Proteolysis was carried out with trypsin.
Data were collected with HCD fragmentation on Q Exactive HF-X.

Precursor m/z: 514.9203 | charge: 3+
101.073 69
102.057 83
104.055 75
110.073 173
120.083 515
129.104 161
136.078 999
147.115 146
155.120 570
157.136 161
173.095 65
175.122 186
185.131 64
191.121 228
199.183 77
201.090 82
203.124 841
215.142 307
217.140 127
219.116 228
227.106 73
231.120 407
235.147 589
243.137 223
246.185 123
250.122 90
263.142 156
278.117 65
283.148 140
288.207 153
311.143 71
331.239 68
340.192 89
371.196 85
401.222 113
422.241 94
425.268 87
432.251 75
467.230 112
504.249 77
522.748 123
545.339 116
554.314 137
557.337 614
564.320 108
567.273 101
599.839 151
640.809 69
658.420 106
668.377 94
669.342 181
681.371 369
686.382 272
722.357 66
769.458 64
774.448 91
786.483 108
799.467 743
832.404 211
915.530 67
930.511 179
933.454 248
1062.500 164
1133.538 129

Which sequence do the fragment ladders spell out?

Precursor neutral mass is 1541.739 Da (m/z 514.9203, charge state 3+).

Reading the y ions from the C-terminus, with water plus a proton (19.018) as the start:
y1 175.122: +156.104 = R
y2 288.207: +113.085 = L/I
y3 425.268: +137.061 = H
y4 554.314: +129.046 = E
y5 669.342: +115.028 = D
y6 832.404: +163.062 = Y
y7 933.454: +101.050 = T
y8 1062.500: +129.046 = E
y9 1133.538: +71.038 = A
Beyond the last y ion, up to the whole peptide (MH+): 409.21 = a gap of unknown composition

Together the steps give <gap 409.21>AETYDEHLR, with each open stretch written as its mass. L is written for L/I.

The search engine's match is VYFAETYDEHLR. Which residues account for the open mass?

409.21 = VYF (calculated 409.200)
Whole peptide: calculated 1541.715 Da, measured 1541.739.

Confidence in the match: 99%
What each peak is:
  102.057 immonium E
  110.073 immonium H
  120.083 immonium F
  136.078 immonium Y
  175.122 y1
  235.147 a2
  263.142 b2
  288.207 y2
  425.268 y3
  467.230 y7++
  522.748 y8-H2O++
  554.314 y4
  567.273 y9++
  640.809 y10++
  669.342 y5
  832.404 y6
  933.454 y7
  1062.500 y8
  1133.538 y9
Another precursor seems to contribute: VMIEPEIAK [z=2] - y1 147.115, b2 231.120, y3 331.239, y5 557.337, y6 686.382, y7 799.467, y8 930.511